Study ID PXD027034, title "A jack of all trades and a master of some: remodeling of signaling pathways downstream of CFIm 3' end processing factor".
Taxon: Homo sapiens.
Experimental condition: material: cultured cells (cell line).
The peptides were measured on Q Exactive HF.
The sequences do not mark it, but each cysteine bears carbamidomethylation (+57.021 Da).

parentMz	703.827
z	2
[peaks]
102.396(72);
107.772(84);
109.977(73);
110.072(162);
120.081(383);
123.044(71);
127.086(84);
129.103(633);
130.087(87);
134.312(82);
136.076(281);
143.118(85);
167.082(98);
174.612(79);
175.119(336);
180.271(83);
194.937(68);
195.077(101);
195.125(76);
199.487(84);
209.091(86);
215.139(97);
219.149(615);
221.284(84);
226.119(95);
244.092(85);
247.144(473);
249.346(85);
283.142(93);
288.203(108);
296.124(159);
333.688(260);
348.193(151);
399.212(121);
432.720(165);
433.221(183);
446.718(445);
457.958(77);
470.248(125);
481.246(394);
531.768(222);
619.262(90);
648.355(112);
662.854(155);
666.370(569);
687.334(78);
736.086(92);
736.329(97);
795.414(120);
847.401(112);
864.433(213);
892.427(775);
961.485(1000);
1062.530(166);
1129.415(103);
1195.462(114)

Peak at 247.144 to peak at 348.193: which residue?
Difference 101.049, in line with threonine (T) (residue mass 101.048).

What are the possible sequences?
FVTPS(ph)EPVAHSR, probability 99%

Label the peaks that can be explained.
H immonium at 110.072, F immonium at 120.081, y1 at 175.119, a2 at 219.149, b2 at 247.144, y6^2 at 333.688, b3 at 348.193, y3 at 399.212, y8-98^2 at 432.720, y4 at 470.248, y9-98^2 at 481.246, y10-98^2 at 531.768, y6-18 at 648.355, y6 at 666.370, y7 at 795.414, y8-98 at 864.433, y9-98 at 961.485, y10-98 at 1062.530

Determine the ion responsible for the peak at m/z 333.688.
The annotation at m/z 333.688 is y6^2, which stands for the last 6 residues (PVAHSR), charge 2+.

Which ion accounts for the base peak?
m/z 961.485 = y9-98; the last 9 residues (PSEPVAHSR), charge 1+ after loss of phosphoric acid.